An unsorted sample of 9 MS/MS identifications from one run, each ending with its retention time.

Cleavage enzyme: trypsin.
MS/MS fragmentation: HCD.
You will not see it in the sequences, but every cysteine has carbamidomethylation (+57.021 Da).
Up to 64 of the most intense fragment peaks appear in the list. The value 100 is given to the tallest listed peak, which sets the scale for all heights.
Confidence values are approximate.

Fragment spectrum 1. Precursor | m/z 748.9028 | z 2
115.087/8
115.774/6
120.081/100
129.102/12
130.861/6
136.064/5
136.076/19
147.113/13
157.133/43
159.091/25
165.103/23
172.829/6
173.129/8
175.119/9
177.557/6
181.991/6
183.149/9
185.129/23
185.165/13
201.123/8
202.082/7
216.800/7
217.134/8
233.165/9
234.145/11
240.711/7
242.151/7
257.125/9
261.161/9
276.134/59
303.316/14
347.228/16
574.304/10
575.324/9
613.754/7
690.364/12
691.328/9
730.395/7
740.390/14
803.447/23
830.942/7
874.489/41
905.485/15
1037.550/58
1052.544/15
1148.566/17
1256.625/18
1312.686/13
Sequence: AIFQYALDDIISK
Match probability: 0.99
Annotated peaks: 147.113 y(1), 234.145 y(2), 347.228 y(3), 690.364 y(6), 803.447 y(7), 874.489 y(8), 1037.550 y(9), 1312.686 y(11), 185.129 b(2), 129.102 y(1)-H2O, 1148.566 y(10)-NH3, 574.304 y(10)-H2O++, 157.133 a(2), 740.390 p-NH3++, 173.129 internal IS-CO, 201.123 internal IS, 233.165 internal IF-CO, 261.161 internal IF, 276.134 internal FQ, 120.081 imm. F, 136.076 imm. Y
RT (min): 119.7

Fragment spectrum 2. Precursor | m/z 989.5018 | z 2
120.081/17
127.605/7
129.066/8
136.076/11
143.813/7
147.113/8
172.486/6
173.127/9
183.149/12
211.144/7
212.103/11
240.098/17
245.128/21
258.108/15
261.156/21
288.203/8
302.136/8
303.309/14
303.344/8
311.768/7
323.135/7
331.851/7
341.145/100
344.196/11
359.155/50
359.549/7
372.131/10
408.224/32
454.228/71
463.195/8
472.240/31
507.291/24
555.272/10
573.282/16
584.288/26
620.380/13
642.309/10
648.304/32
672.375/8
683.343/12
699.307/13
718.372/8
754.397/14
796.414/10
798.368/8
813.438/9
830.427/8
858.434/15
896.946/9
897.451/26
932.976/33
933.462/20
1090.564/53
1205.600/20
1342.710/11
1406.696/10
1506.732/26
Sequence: (+42.01)-SQTITSLDPNCVIVFNK
Match probability: 0.99
Annotated peaks: 147.113 y(1), 261.156 y(2), 408.224 y(3), 507.291 y(4), 620.380 y(5), 1090.564 y(9), 1205.600 y(10), 258.108 b(2), 359.155 b(3), 472.240 b(4), 573.282 b(5), 240.098 b(2)-H2O, 341.145 b(3)-H2O, 454.228 b(4)-H2O, 555.272 b(5)-H2O, 642.309 b(6)-H2O, 212.103 internal PN, 372.131 internal PNC, 584.288 internal PNCVI, 120.081 imm. F
RT (min): 128.1

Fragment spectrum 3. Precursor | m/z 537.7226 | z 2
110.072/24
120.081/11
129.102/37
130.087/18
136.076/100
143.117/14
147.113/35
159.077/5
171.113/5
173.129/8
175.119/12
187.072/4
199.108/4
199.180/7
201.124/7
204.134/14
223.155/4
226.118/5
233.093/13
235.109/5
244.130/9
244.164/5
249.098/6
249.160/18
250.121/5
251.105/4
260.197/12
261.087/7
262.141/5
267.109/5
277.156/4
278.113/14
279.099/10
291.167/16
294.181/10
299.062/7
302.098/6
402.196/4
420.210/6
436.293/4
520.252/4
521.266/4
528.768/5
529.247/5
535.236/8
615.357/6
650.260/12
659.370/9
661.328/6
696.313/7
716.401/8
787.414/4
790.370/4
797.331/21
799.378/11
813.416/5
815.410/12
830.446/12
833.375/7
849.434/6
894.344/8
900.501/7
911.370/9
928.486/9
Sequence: YNFDDESGK
Match probability: 0.99
Annotated peaks: 147.113 y(1), 204.134 y(2), 291.167 y(3), 420.210 y(4), 535.236 y(5), 650.260 y(6), 797.331 y(7), 911.370 y(8), 278.113 b(2), 129.102 y(1)-H2O, 130.087 y(1)-NH3, 402.196 y(4)-H2O, 894.344 y(8)-NH3, 261.087 b(2)-NH3, 250.121 a(2), 120.081 imm. F, 136.076 imm. Y
RT (min): 46.6

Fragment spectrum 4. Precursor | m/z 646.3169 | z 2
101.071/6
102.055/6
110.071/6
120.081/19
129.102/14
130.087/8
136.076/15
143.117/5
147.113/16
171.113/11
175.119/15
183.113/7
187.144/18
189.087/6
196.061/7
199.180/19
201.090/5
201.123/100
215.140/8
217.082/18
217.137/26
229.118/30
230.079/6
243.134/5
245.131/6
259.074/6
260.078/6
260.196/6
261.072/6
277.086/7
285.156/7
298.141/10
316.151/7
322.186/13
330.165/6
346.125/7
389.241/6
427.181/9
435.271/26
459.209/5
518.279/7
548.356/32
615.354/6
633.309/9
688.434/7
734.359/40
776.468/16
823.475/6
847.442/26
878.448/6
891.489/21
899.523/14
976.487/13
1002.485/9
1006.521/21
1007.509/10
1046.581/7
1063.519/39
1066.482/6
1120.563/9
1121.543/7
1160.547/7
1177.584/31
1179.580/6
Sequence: DLSEITDEIEK
Match probability: 0.99
Annotated peaks: 147.113 y(1), 389.241 y(3), 518.279 y(4), 633.309 y(5), 734.359 y(6), 847.442 y(7), 976.487 y(8), 1063.519 y(9), 229.118 b(2), 316.151 b(3), 129.102 y(1)-H2O, 130.087 y(1)-NH3, 298.141 b(3)-H2O, 427.181 b(4)-H2O, 201.123 a(2), 330.165 internal LSE, 346.125 internal TDE, 459.209 internal EITD, 102.055 imm. E
RT (min): 97.8

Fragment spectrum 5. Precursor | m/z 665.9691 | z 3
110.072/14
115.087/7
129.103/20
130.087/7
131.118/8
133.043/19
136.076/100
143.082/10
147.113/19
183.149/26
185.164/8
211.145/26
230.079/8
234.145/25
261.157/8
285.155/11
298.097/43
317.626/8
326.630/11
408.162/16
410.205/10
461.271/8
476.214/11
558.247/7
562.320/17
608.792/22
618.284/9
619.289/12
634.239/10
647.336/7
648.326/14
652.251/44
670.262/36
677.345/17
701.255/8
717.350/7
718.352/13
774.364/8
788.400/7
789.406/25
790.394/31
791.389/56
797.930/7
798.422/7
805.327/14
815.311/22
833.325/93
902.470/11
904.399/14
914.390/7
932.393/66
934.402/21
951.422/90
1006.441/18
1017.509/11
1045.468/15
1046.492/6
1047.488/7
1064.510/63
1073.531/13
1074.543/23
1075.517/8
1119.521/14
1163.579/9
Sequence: HCPSSTYVICNDTNLSK
Match probability: 0.99
Annotated peaks: 147.113 y(1), 234.145 y(2), 461.271 y(4), 562.320 y(5), 677.345 y(6), 791.389 y(7), 951.422 y(8), 476.214 y(8)++, 1064.510 y(9), 1163.579 y(10), 298.097 b(2), 670.262 b(6), 833.325 b(7), 932.393 b(8), 1045.468 b(9), 129.103 y(1)-H2O, 130.087 y(1)-NH3, 774.364 y(7)-NH3, 934.402 y(8)-NH3, 1046.492 y(9)-H2O, 1047.488 y(9)-NH3, 652.251 b(6)-H2O, 326.630 b(6)-H2O++, 815.311 b(7)-H2O, 408.162 b(7)-H2O++, 914.390 b(8)-H2O, 805.327 a(7), 904.399 a(8), 230.079 internal ND, 110.072 imm. H, 133.043 imm. C(cam), 136.076 imm. Y
RT (min): 57.7

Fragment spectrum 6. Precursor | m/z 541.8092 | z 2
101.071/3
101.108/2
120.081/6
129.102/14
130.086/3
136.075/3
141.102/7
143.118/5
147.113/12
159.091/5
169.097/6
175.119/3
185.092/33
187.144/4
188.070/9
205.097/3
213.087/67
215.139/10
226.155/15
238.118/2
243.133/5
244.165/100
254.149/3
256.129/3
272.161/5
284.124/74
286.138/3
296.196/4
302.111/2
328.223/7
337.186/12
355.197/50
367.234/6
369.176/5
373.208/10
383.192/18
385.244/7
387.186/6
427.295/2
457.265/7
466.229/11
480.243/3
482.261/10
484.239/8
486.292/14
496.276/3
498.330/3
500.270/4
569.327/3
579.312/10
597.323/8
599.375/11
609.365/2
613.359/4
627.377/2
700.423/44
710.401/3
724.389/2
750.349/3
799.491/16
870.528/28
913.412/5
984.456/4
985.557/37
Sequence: LSGEPILEPK
Match probability: 0.99
Annotated peaks: 147.113 y(1), 244.165 y(2), 373.208 y(3), 486.292 y(4), 599.375 y(5), 387.186 b(4), 484.239 b(5), 597.323 b(6), 710.401 b(7), 129.102 y(1)-H2O, 130.086 y(1)-NH3, 226.155 y(2)-H2O, 355.197 y(3)-H2O, 369.176 b(4)-H2O, 466.229 b(5)-H2O, 579.312 b(6)-H2O, 569.327 a(6), 284.124 internal GEP, 101.108 imm. K
RT (min): 96.1

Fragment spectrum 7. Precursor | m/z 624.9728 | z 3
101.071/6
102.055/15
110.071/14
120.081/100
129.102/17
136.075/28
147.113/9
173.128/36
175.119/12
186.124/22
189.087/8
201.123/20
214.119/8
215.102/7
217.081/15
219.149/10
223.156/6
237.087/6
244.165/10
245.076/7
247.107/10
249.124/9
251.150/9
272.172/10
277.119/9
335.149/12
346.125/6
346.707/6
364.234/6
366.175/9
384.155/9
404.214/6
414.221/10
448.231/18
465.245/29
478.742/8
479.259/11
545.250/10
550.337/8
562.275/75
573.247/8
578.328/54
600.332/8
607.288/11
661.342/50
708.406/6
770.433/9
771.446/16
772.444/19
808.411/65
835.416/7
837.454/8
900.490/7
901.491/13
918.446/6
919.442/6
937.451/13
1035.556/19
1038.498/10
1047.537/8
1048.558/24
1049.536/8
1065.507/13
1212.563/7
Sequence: VDIHIPCTEFVNLCR
Match probability: 0.99
Annotated peaks: 175.119 y(1), 335.149 y(2), 448.231 y(3), 562.275 y(4), 661.342 y(5), 808.411 y(6), 937.451 y(7), 1038.498 y(8), 215.102 b(2), 465.245 b(4), 578.328 b(5), 835.416 b(7), 1065.507 b(9), 1212.563 b(10), 545.250 y(4)-NH3, 919.442 y(7)-H2O, 918.446 b(8)-H2O, 550.337 a(5), 186.124 internal VN-CO, 214.119 internal VN, 223.156 internal IH-CO, 249.124 internal EF-CO, 251.150 internal IH, 277.119 internal EF, 364.234 internal IHI, 366.175 internal DIH, 479.259 internal DIHI, 102.055 imm. E, 110.071 imm. H, 120.081 imm. F
RT (min): 101.5

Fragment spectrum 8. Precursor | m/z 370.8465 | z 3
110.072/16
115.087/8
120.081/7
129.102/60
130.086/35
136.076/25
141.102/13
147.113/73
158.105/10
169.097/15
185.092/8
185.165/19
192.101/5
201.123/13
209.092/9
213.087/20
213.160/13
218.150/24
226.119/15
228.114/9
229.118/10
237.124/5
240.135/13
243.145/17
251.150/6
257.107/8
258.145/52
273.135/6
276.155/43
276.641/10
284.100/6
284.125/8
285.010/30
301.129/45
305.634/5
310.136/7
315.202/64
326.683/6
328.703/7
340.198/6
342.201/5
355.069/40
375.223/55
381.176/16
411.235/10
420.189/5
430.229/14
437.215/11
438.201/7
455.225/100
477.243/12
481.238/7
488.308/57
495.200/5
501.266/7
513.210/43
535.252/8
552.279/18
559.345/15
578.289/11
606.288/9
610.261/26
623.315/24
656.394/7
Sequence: YHPDPADPAK
Match probability: 0.99
Annotated peaks: 147.113 y(1), 218.150 y(2), 315.202 y(3), 158.105 y(3)++, 430.229 y(4), 501.266 y(5), 301.129 b(2), 513.210 b(4), 257.107 b(4)++, 610.261 b(5), 305.634 b(5)++, 129.102 y(1)-H2O, 130.086 y(1)-NH3, 201.123 y(2)-NH3, 495.200 b(4)-H2O, 273.135 a(2), 284.125 internal DPA, 381.176 internal PDPA, 110.072 imm. H, 136.076 imm. Y
RT (min): 33.3

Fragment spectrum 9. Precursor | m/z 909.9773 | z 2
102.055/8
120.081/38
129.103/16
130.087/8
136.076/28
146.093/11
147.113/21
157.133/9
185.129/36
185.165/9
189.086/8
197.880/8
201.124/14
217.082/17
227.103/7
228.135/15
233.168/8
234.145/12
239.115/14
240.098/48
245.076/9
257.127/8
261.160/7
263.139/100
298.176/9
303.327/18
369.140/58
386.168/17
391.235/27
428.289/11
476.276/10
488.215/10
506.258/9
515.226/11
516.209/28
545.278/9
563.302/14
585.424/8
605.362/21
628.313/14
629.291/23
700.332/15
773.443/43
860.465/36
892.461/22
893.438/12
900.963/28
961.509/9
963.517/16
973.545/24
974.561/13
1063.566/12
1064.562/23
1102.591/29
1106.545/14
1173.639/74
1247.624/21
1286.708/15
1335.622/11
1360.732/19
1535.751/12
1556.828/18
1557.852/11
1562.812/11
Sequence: QQEFLAELSPLSLESK
Match probability: 0.99
Annotated peaks: 147.113 y(1), 234.145 y(2), 476.276 y(4), 563.302 y(5), 773.443 y(7), 860.465 y(8), 973.545 y(9), 1102.591 y(10), 1173.639 y(11), 1286.708 y(12), 1562.812 y(14), 257.127 b(2), 386.168 b(3), 129.103 y(1)-H2O, 130.087 y(1)-NH3, 239.115 b(2)-H2O, 240.098 b(2)-NH3, 369.140 b(3)-NH3, 515.226 b(4)-H2O, 516.209 b(4)-NH3, 628.313 b(5)-H2O, 629.291 b(5)-NH3, 700.332 b(6)-NH3, 900.963 p-H2O++, 157.133 internal LA-CO, 185.129 internal LA, 189.086 internal ES-CO, 201.124 internal LS, 217.082 internal ES, 261.160 internal FL, 298.176 internal LSP, 102.055 imm. E, 120.081 imm. F
RT (min): 118.2